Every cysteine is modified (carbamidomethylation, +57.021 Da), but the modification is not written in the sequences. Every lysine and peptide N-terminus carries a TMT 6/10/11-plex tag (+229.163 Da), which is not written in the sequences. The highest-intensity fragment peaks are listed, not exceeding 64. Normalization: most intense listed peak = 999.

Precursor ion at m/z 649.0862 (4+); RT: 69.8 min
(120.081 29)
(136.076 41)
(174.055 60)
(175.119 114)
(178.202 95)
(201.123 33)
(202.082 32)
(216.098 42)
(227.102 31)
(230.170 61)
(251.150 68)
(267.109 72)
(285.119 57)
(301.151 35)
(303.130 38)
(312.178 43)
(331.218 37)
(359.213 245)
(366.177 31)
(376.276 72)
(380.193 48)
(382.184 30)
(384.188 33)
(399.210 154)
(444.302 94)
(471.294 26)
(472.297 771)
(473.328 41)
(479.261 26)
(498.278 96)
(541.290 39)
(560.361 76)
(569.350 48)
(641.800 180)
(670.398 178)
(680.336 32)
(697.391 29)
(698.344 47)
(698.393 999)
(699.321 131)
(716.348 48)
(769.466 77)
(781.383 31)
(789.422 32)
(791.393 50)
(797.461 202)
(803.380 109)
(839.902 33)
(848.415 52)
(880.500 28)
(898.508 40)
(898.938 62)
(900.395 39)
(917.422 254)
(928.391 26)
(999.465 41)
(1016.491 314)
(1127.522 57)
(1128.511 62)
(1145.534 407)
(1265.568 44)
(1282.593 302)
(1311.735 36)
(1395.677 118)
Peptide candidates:
#1 ELPEVTNSVLHEVNSW(diox)VSHR (0.90)
Formula: C110[13C]4H178N31[15N]O37 | Calculated monoisotopic mass: 2592.3135 Da | Explained intensity: 91% | Backbone bonds with an ion: 18 of 19 | Source protein: Monoglyceride lipase (Mgll, O35678) | Organism: Mus musculus | Observed mass: 2592.316 Da | Residues the ladder does not order: S8-V9
Labelled peaks: 175.119 y1, 312.178 y2, 399.210 y3, 498.278 y4, 716.348 y5, 803.380 y6, 917.422 y7, 1016.491 y8, 1145.534 y9, 1282.593 y10, 641.800 y10²⁺, 1395.677 y11, 698.344 y11²⁺, 791.393 y13²⁺, 848.415 y14²⁺, 898.938 y15²⁺, 359.213 b1, 472.297 b2, 569.350 b3, 698.393 b4, 797.461 b5, 898.508 b6, 1311.735 b10, 789.422 b12²⁺, 382.184 y3-NH3, 699.321 y5-NH3, 900.395 y7-NH3, 999.465 y8-NH3, 1127.522 y9-H2O, 1128.511 y9-NH3, 1265.568 y10-NH3, 839.902 y14-NH3²⁺, 880.500 b6-H2O, 331.218 a1, 444.302 a2, 670.398 a4, 769.466 a5, 201.123 int. VT, 202.082 int. NS, 216.098 int. TN, 227.102 int. PE, 251.150 int. LH, 267.109 int. HE, 285.119 int. TNS-H2O, 301.151 int. NSV, 303.130 int. TNS, 366.177 int. HEV, 380.193 int. LHE, 479.261 int. VLHE, 230.170 intact tag

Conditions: This sample is of Mus musculus origin. Recorded for this sample: run type: fraction series; material: liver; genotype: Hlcs floxed; time: 24 h fasted; tmt mix: eGFP-injected control and iCre-injected Hlcs liver knockout; fraction: 8. Digestion was done with trypsin. Which instrument and fragmentation? Orbitrap Fusion Lumos and HCD.